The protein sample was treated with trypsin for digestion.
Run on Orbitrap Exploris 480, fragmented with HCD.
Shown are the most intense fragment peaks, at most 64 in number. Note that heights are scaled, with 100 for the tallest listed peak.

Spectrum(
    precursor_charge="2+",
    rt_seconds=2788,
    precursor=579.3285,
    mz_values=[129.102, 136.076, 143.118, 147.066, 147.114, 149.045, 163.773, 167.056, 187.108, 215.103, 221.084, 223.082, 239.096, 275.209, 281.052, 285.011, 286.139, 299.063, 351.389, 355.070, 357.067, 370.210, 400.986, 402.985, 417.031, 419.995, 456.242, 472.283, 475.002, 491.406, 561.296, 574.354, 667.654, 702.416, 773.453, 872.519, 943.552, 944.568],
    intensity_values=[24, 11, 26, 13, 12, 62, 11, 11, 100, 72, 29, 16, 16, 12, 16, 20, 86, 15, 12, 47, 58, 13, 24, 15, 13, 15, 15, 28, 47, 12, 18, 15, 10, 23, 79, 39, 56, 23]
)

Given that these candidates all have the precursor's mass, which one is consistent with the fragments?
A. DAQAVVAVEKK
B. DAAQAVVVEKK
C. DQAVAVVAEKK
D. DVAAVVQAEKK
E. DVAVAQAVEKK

E. Ion types: b and y; matched: 3 for A, 2 for B, 3 for C, 9 for D and 11 for E.

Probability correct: 0.99
Fragment matches:
187.108,a2
286.139,b3
773.453,y7
215.103,b2
943.552,y9
872.519,y8
472.283,y9(2+)
129.102,y1-18
702.416,y6
456.242,b5
574.354,y5
370.210,AVAQ internal
275.209,y2
147.114,y1